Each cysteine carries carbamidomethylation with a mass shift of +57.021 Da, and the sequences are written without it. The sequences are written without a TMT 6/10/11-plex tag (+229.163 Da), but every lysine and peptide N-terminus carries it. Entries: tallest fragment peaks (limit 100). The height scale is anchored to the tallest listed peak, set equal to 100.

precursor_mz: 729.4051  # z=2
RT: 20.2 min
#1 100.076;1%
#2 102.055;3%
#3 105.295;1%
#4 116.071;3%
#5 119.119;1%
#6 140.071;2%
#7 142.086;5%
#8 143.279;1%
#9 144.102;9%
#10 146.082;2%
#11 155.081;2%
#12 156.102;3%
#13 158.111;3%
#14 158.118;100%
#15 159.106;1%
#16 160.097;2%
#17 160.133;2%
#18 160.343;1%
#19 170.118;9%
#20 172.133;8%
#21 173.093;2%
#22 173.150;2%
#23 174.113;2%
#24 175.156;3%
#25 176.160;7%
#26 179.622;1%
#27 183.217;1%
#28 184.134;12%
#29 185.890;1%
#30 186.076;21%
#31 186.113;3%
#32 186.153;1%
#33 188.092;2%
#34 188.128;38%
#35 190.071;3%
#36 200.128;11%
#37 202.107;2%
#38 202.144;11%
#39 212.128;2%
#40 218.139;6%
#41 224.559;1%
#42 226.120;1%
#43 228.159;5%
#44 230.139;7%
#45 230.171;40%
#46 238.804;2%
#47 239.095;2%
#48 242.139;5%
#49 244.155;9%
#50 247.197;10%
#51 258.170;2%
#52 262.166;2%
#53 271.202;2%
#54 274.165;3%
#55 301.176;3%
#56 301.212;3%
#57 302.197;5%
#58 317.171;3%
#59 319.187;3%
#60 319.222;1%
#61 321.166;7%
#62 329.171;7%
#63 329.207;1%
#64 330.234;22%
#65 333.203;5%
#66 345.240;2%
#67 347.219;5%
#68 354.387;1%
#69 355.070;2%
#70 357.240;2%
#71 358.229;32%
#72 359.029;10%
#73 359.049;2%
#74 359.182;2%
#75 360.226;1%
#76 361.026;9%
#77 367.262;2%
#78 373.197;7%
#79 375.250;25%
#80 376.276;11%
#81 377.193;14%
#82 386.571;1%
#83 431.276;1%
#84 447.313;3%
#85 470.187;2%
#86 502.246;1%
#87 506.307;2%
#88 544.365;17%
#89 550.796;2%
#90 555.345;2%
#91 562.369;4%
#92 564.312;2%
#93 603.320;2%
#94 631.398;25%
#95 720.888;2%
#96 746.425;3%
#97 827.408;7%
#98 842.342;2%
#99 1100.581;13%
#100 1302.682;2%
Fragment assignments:
ion	m/z
y1 +K	376.28
y2 +A	447.31
y3 +P	544.37
y4 +S	631.40
y5 +D	746.43
y9	1100.58
y9^2+	550.80
b1 +Q	358.23
b6	827.41
a1	330.23
precursor-17^2+	720.89
internal-PGA	226.12
internal-PGAED	470.19
Imm-E	102.06
tag ion	230.17
Sequence: QPGAEDSPAK (confident)
Formula: C57[13C]8H106N14[15N]2O21
Mass error: +2.0 ppm
Explained intensity: 28%
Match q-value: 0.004
Taxon: Mus musculus
Observed mass: 1456.796 Da

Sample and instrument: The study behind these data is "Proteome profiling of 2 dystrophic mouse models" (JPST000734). Derived from Mus musculus. Recorded for this sample: strain: C57BL/6 background; material: tibialis anterior muscle; health: mixed: healthy and Duchenne muscular dystrophy models; time: 80 weeks of age; multiplexed genotypes: wild type, mdx, mdx52 (3 mice each); fraction: IEF fraction 38. Proteins were proteolysed with trypsin. Fragmentation was carried out by HCD, with Q Exactive as the instrument.